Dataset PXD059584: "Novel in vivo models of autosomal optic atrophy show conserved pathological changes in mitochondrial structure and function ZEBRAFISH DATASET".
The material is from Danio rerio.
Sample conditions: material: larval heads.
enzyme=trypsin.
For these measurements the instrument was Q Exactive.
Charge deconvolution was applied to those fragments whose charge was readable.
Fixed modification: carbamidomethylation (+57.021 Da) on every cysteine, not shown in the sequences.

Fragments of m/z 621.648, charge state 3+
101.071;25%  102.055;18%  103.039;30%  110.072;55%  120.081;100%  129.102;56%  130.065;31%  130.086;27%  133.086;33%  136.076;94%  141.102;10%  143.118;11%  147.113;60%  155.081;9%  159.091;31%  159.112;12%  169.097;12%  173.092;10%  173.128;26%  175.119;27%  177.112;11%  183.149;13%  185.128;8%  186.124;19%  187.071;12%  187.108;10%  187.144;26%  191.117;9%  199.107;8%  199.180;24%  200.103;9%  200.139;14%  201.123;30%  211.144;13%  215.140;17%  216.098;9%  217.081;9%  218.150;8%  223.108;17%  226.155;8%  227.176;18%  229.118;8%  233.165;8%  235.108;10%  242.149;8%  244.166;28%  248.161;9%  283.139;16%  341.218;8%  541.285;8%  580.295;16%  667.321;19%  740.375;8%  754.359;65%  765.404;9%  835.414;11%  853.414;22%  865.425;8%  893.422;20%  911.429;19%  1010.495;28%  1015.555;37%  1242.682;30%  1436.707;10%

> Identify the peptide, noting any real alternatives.
* KPWEPWSVVSSGSTSTK (0.99)

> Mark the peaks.
y8 754.359
y1 147.113
y1-H2O 129.102
immonium W 159.091
b8 1010.495
y1-NH3 130.086
y9 853.414
b7-H2O 893.422
b7 911.429
y7 667.321
immonium E 102.055
y6 580.295
y9-H2O 835.414
y2 248.161
b2 226.155
b4 541.285

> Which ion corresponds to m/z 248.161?
Peak at m/z 248.161, assigned y2: the last 2 residues (TK), charge 1+.

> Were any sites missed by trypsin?
None were missed.